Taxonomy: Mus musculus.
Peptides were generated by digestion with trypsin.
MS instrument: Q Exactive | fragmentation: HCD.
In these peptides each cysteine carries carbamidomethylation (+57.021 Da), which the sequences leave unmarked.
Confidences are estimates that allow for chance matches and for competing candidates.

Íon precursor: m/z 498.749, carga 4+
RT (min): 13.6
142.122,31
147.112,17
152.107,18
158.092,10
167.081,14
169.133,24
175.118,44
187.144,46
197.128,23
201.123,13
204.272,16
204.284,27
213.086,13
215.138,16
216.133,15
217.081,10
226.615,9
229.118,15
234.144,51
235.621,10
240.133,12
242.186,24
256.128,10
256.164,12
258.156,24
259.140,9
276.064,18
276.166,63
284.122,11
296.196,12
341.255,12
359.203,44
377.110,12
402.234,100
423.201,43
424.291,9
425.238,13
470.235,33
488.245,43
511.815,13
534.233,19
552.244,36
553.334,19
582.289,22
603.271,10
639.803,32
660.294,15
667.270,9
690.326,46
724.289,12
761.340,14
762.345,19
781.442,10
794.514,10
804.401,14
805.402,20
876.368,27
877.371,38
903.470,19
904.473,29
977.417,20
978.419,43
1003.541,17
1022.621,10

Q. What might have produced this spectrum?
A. IKVEKPVVEMDGDEM[Oxidation]TR, confident, 99%

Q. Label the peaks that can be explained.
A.
158.092  y1-NH3
175.118  y1
242.186  b2
258.156  y2-H2O
259.140  y2-NH3
276.166  y2
296.196  internal-PVV
341.255  b3
359.203  y3-CH4SO
423.201  y3
424.291  internal-KPVV
425.238  internal-PVVE
488.245  y4-CH4SO
511.815  b9++
534.233  y4-H2O
552.244  y4
603.271  y5-CH4SO
660.294  y6-CH4SO
667.270  y5
724.289  y6
794.514  b7
1022.621  b9

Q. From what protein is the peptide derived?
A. Isocitrate dehydrogenase [NADP], mitochondrial (Idh2, P54071), residues 44 to 60.